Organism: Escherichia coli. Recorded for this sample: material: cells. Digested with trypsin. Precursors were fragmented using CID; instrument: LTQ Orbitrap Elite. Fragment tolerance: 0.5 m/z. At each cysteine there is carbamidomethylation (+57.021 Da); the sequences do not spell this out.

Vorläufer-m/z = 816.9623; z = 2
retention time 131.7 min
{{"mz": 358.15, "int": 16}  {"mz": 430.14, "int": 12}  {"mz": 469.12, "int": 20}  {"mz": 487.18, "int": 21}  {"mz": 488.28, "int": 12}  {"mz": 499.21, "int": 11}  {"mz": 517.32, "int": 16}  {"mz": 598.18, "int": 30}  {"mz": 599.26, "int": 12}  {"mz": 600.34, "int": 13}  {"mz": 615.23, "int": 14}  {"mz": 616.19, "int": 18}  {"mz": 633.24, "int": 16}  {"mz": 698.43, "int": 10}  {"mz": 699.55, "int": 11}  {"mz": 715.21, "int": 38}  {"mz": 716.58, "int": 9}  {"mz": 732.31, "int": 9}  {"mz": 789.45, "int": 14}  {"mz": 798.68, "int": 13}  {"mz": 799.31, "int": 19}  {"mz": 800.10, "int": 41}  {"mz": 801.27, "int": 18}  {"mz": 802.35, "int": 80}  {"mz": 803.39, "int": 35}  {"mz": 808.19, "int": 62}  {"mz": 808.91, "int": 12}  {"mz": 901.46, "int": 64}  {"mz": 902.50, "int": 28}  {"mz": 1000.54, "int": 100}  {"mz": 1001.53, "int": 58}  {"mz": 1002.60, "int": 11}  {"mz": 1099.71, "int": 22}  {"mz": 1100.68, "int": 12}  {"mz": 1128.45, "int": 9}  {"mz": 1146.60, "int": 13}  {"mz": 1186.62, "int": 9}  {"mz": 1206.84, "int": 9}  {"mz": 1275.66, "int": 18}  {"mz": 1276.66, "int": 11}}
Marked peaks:
- y8, 802.35
- y9 +V, 901.46
- y10 +V, 1000.54
- y11 +V, 1099.71
- y12 +S, 1186.62
- b6, 633.24
- b7 +V, 732.31
- b4-NH3, 430.14
- b6-H2O, 615.23
- b6-NH3, 616.19
- b7-NH3, 715.21
- a11, 1146.60
- parent-H2O++, 808.19
- y8 isotope, 803.39
- y9 isotope, 902.50
- y10 isotope, 1001.53
- y11 isotope, 1100.68
Likeliest peptide: QFGNSVVVPVFAAVAK (very likely)
Matched intensity: 62%
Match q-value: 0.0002
Protein match: DNA-cytosine methyltransferase (dcm, P0AEE0)
Organism: Escherichia coli
Measured neutral mass: 1631.910 Da